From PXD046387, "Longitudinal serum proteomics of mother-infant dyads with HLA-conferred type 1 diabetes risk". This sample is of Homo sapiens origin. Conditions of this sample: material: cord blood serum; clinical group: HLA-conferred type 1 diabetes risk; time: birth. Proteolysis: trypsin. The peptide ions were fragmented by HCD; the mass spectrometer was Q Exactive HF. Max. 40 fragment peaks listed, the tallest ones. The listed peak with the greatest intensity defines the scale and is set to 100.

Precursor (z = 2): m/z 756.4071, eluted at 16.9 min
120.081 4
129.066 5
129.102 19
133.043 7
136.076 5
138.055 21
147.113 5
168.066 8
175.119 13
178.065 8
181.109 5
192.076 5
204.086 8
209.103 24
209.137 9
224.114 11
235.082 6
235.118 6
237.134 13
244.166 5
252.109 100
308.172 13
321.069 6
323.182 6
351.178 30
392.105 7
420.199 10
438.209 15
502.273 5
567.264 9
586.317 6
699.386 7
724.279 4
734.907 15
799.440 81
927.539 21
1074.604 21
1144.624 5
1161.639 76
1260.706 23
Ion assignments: 175.119: y1, 502.273: y4, 799.440: y7, 927.539: y8, 1074.604: y9, 1161.639: y10, 1260.706: y11, 699.386: y12(2+), 252.109: b2, 351.178: b3, 438.209: b4, 420.199: b4-H2O, 567.264: b5-H2O, 224.114: a2, 323.182: a3, 237.134: internal HV, 120.081: F immonium
Rank 1: [Carbamyl]-AHVSFKPTVAQQR
Estimated confidence: 90%
Modified residues: carbamylation on the N-terminus
Error: -0.5 ppm
Bond coverage: 8 of 12
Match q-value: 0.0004
Protein: Inter-alpha-trypsin inhibitor heavy chain H2 (ITIH2, P19823)
Residues: 247-259
Organism: Homo sapiens
Order not fixed by the main ion series: P7-V9, A10-Q12